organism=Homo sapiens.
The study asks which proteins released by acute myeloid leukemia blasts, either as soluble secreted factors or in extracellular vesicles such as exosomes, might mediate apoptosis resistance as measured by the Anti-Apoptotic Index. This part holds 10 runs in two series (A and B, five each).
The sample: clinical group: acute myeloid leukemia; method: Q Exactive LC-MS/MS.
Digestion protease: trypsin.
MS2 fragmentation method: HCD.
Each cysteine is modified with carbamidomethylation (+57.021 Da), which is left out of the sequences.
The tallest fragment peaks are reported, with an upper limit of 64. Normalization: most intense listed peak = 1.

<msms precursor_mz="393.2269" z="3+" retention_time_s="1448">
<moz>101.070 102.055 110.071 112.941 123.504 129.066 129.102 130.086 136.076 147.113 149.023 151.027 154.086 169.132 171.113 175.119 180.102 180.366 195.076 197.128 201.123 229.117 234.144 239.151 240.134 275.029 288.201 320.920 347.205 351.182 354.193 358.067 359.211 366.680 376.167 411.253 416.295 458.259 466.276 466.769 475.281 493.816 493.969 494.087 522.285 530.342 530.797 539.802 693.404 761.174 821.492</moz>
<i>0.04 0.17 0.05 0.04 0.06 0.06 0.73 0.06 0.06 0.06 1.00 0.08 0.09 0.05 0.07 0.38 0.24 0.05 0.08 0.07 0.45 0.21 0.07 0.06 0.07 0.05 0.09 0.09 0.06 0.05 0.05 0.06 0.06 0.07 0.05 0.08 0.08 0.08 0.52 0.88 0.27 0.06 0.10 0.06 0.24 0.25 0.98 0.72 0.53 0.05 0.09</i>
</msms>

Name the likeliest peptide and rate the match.
VEQKYNKLR 0.99

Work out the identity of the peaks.
y8-H2O(2+) at 530.797; y7-NH3(2+) at 466.769; y8(2+) at 539.802; y5 at 693.404; a2 at 201.123; y1 at 175.119; y7(2+) at 475.281; y4 at 530.342; b2 at 229.117; immonium E at 102.055; y6 at 821.492; y2 at 288.201; y3 at 416.295; y6(2+) at 411.253; immonium Y at 136.076; y5(2+) at 347.205; immonium Q at 101.070

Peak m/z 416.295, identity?
Ion: y3. m/z: 416.295. Corresponds to the last 3 residues (KLR), charge 1+.

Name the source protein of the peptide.
Protein SET (SET, Q01105), residues 69 to 77; the same sequence is also encoded elsewhere (other genes: 1).

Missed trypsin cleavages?
The chain stayed uncut after K4 and K7, which makes 2.